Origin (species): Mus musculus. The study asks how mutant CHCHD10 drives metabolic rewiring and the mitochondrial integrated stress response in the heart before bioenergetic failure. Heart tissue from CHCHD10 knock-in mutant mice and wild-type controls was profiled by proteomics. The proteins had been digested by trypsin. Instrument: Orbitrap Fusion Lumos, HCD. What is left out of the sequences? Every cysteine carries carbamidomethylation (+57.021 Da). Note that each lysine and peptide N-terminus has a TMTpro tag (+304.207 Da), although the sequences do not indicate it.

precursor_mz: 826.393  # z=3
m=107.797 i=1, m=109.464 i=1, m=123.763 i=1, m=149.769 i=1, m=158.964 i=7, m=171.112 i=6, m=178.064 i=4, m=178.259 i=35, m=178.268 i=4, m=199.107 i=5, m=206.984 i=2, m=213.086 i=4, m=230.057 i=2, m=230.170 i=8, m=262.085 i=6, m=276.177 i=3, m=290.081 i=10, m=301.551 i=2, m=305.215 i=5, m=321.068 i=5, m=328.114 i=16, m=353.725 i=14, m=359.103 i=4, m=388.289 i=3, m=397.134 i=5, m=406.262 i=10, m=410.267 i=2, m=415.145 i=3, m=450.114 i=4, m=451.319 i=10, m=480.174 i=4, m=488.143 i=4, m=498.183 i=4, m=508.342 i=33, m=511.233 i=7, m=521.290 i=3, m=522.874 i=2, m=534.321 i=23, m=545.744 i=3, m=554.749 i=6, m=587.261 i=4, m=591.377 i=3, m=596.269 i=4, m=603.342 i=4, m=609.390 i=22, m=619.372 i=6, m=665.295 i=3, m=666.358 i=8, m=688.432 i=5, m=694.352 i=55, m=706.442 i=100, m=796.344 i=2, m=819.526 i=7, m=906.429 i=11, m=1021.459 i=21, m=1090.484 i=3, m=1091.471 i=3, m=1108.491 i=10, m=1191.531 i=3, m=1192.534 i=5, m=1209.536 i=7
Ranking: {"TQCPDDSTCCELPTGK": "99%"}
PTMs: only the fixed ones
Explained intensity: 75%
Bonds covered: 12 of 15
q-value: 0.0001
Protein's organism: Mus musculus
Precursor neutral mass: 2476.157 Da
Peak annotations: 171.112 [PT-28 internal]; 199.107 [PT internal]; 213.086 [PD internal]; 262.085 [TC internal]; 290.081 [CE internal]; 305.215 [tag ion]; 321.068 [CC internal]; 328.114 [PDD internal]; 353.725 [y4^2+]; 406.262 [b1]; 410.267 [y5^2+]; 415.145 [PDDS internal]; 450.114 [CCE internal]; 451.319 [y1]; 488.143 [CPDD internal]; 508.342 [y2]; 534.321 [b2]; 591.377 [y3-18]; 609.390 [y3]; 666.358 [a3]; 688.432 [y4-18]; 694.352 [b3]; 706.442 [y4]; 819.526 [y5]; 906.429 [b5]; 1021.459 [b6]; 1090.484 [b7-18]; 1091.471 [b7-17]; 1108.491 [b7]; 1191.531 [b8-18]; 1209.536 [b8]